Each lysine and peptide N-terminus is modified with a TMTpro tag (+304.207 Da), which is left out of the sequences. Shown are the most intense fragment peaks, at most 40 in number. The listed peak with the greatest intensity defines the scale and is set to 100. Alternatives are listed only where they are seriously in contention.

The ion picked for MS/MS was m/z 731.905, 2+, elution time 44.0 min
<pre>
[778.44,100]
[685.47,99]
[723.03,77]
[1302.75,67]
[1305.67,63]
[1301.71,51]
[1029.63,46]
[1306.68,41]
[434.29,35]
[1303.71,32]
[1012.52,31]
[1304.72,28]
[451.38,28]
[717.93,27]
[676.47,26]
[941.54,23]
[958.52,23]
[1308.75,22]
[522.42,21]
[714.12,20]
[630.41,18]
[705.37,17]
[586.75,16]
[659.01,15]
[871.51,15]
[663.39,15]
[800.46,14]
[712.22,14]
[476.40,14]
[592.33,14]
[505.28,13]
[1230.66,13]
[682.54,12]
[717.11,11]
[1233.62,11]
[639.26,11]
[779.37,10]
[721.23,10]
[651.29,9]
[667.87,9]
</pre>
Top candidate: EASADYAK [secure]
Modifications: only the fixed ones
Chemical formula: C52[13C]14H105N11[15N]4O21
Bond coverage: 7 of 7
Order taken from the database: none
Ions assigned:
451.38 → y1
522.42 → y2
685.47 → y3
800.46 → y4
871.51 → y5
958.52 → y6
1029.63 → y7
434.29 → b1
505.28 → b2
592.33 → b3
663.39 → b4
778.44 → b5
941.54 → b6
1012.52 → b7
723.03 → precursor-H2O++
779.37 → b5 isotope

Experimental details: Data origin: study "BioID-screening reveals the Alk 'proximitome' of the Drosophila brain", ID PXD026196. The sample is from Drosophila melanogaster. The sample: material: larval brain; extract: streptavidin pull-down of biotinylated proteins. Protein digestion was performed with trypsin. Measured on Orbitrap Fusion Lumos (CID). Expect fragment mass errors of up to 0.5 m/z.